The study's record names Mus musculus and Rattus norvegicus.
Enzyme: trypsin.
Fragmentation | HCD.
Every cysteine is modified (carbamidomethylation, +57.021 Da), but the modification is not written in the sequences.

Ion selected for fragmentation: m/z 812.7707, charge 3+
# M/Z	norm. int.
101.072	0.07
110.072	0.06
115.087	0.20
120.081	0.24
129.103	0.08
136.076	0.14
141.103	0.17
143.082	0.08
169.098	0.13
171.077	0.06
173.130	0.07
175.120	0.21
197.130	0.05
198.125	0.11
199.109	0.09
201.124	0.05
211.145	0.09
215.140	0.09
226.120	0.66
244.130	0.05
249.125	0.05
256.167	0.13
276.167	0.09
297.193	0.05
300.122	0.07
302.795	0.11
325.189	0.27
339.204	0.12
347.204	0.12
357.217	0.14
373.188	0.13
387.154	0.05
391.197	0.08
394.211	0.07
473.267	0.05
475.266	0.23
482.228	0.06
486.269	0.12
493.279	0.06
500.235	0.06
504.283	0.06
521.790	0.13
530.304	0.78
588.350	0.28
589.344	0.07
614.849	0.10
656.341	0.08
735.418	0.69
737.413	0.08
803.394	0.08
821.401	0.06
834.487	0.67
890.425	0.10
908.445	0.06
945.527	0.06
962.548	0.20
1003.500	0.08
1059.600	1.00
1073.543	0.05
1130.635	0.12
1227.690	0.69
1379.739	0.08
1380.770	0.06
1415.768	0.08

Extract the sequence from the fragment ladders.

The neutral mass is 2435.290 Da for the 3+ precursor at m/z 812.7707.

The y-ion series, read from the C-terminus, with a start of 19.018 (water plus a proton):
y1 175.120: +156.102 = R
y2 276.167: +101.047 = T
y3 347.204: +71.037 = A
y4 475.266: +128.062 = Q
y5 588.350: +113.084 = L/I
y6 735.418: +147.068 = F
y7 834.487: +99.069 = V
y8 962.548: +128.061 = Q
y9 1059.600: +97.052 = P
y10 1130.635: +71.035 = A
y11 1227.690: +97.055 = P
y13 1415.768: +188.078 = a gap (could be G + M, or S + T, in either order)
The whole peptide (MH+) lies 1020.53 above the last y ion, matching an unread stretch

b ladder, read from the N-terminal end, beginning with a proton (1.007):
b2 143.082: +142.075 = possibly A + A
b3 256.167: +113.085 = L/I
b4 357.217: +101.050 = T
b5 504.283: +147.066 = F
b? 821.401: +317.118 = a gap (could be M + W, in either order)
b? 908.445: +87.044 = S

Joining the ladders at b 908.445 and y 1415.768: 113.09 = L/I

What the steps support is {142.075}LTF{317.118}SL{188.078}PAPQVFLQATR; they leave the rest open. Read L as L or I.

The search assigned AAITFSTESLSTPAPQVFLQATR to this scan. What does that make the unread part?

The gap of 142.075 is AA, calculated 142.074.
The gap of 317.118 is STE, calculated 317.122.
The gap of 188.078 is ST, calculated 188.080.
Total: 2435.270 Da calculated, 2435.290 Da from the precursor.

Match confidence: confident
Fragment ions: 101.07 imm(Q), 115.09 a2, 120.08 imm(F), 141.10 PA-CO internal, 143.08 b2, 169.10 PA internal, 173.13 SL-CO internal, 175.12 y1, 197.13 IT-H2O internal, 198.13 PQ-CO internal, 199.11 TP internal, 201.12 SL internal, 215.14 IT internal, 226.12 PQ internal, 249.13 TF internal, 256.17 b3, 276.17 y2, 325.19 PQV internal, 339.20 b4-H2O, 347.20 y3, 357.22 b4, 394.21 PAPQ internal, 473.27 y8-NH3++, 475.27 y4, 486.27 b5-H2O, 493.28 PAPQV internal, 504.28 b5, 521.79 y9-NH3++, 530.30 y9++, 588.35 y5, 735.42 y6, 803.39 b8-H2O, 821.40 b8, 834.49 y7, 890.43 b9-H2O, 908.45 b9, 945.53 y8-NH3, 962.55 y8, 1059.60 y9, 1130.64 y10, 1227.69 y11, 1415.77 y13